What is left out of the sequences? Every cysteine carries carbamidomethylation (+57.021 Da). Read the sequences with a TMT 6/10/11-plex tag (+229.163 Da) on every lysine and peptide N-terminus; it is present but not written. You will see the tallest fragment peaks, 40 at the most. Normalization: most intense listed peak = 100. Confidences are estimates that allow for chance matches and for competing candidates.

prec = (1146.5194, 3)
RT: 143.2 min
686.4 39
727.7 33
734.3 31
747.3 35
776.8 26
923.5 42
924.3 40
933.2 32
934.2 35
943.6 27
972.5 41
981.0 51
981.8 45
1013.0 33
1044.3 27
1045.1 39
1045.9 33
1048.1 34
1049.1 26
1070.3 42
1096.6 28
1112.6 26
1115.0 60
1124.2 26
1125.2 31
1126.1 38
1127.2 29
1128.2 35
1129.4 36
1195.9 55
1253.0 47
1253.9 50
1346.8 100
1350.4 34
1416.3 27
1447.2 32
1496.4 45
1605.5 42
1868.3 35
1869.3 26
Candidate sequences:
#1 VELYHAGQWGTVCDDQWDDADAEVICR, high
Elemental formula: C145[13C]4H218N39[15N]O50S2 | Explained intensity: 24% | Bonds covered: 8 of 26 | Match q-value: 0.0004 | Source protein: Neurotrypsin (PRSS12, P56730) | Location: 293-319 | Species: Homo sapiens | Neutral mass: 3436.536 Da | Order not fixed by the main ion series: V1-Y4, H5-V12, C13-D14, W17-D18, A20-D21, A22-R27
What each peak is:
b4: 734.3
y6: 747.3
b14++: 923.5
y8: 933.2
y15++: 934.2
b15++: 981.0
b16++: 1045.1
b18++: 1195.9
b19++: 1253.0

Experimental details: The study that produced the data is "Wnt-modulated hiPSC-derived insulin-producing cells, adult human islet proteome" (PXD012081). The biological material was derived from Homo sapiens. Sample details: run type: fraction series; material: hiPSC-derived pancreatic endocrine cells and adult pancreatic islets (mixed in TMT pool); extract: basic pH reversed-phase peptide fraction. The proteins underwent trypsin digestion. How were the spectra acquired? On Orbitrap Fusion, using CID. Expect fragment mass errors of up to 0.5 m/z.